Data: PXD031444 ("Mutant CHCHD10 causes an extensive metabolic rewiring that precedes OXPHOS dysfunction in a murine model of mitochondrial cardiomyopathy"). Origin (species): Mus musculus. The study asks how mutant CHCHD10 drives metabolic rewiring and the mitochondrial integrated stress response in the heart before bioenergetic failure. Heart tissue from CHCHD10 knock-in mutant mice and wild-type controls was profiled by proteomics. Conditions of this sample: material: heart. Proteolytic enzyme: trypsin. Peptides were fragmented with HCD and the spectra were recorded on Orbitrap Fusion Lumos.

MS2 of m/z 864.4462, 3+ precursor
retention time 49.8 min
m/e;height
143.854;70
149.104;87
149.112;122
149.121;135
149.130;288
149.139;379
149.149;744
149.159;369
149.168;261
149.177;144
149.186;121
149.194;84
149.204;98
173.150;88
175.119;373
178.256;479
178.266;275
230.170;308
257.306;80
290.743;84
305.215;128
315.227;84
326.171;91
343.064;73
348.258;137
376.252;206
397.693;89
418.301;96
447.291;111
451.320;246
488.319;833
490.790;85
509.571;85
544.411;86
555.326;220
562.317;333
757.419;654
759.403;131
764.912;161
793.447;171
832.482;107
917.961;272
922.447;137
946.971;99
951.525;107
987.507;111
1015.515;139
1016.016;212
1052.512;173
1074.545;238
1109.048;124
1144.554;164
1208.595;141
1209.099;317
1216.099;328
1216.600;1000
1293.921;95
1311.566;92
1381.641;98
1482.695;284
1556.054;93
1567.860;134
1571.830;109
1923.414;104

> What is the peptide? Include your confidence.
(+304.21)-AADK(+304.21)DTC(+57.02)FSTEGPN(+0.98)LVTR
Confidence: 0.98
Could also be: none

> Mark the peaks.
y4 (488.32) | y7 (757.42) | y1 (175.12) | b3 (562.32) | b17++ (1209.10) | y13 (1482.70) | b11++ (917.96) | y10 (1074.55) | b5++ (555.33) | y15++ M+1 (1016.02) | b1 (376.25) | b14++ (1052.51) | y15++ (1015.52) | a1 (348.26) | b8++ (759.40) | intact tag (305.22) | b15++ (1109.05) | y9 (987.51) | b2 (447.29) | y12 (1381.64) | int PN(+0.98)L (326.17)

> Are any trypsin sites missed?
The number of missed sites is 1: after K4.

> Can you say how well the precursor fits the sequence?
Expected m/z 864.4471; deviation -1.0 ppm.

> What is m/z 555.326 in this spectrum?
m/z 555.326 is identified as b5++, representing the first 5 residues (AADKD), charge 2+.